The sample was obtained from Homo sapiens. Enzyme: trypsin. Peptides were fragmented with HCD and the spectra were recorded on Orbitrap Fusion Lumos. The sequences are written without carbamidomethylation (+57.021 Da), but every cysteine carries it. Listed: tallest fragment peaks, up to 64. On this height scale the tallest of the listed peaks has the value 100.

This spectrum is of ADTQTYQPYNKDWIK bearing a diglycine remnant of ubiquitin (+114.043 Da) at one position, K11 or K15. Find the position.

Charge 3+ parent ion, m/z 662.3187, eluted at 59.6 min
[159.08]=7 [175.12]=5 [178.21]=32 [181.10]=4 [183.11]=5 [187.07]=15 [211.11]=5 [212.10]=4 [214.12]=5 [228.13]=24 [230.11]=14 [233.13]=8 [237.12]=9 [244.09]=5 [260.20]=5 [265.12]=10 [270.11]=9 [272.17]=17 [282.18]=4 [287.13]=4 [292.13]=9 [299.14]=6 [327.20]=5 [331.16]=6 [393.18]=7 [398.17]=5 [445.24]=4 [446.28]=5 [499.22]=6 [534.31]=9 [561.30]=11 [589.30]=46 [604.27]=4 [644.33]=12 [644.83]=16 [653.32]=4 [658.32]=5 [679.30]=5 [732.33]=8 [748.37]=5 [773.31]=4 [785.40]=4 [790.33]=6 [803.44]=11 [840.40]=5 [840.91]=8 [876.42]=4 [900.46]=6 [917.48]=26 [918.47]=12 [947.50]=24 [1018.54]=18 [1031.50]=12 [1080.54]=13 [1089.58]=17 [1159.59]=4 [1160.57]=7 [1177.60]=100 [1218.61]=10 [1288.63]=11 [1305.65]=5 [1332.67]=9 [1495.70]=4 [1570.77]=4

The fragment evidence, y2 at 260.20, y3 at 446.28 and y4 at 561.30, agrees with K11 but not with K15. Site = K11; peptide = ADTQTYQPYNK(gg)DWIK.

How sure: 0.99
Assignments:
m/z 260.20: y2
m/z 446.28: y3
m/z 561.30: y4
m/z 803.44: y5
m/z 917.48: y6
m/z 1080.54: y7
m/z 1177.60: y8
m/z 589.30: y8++
m/z 1305.65: y9
m/z 653.32: y9++
m/z 785.40: y11++
m/z 187.07: b2
m/z 900.46: y6-NH3
m/z 1159.59: y8-H2O
m/z 1160.57: y8-NH3
m/z 1288.63: y9-NH3
m/z 644.33: y9-H2O++
m/z 644.83: y9-NH3++
m/z 840.40: y12-H2O++
m/z 840.91: y12-NH3++
m/z 270.11: b3-H2O
m/z 398.17: b4-H2O
m/z 499.22: b5-H2O
m/z 790.33: b7-H2O
m/z 159.08: a2
m/z 212.10: int. TQ-H2O
m/z 230.11: int. TQ
m/z 237.12: int. TY-CO
m/z 265.12: int. TY
m/z 292.13: int. YQ
m/z 331.16: int. TQT
m/z 393.18: int. QTY
m/z 732.33: int. PYNK(gg)D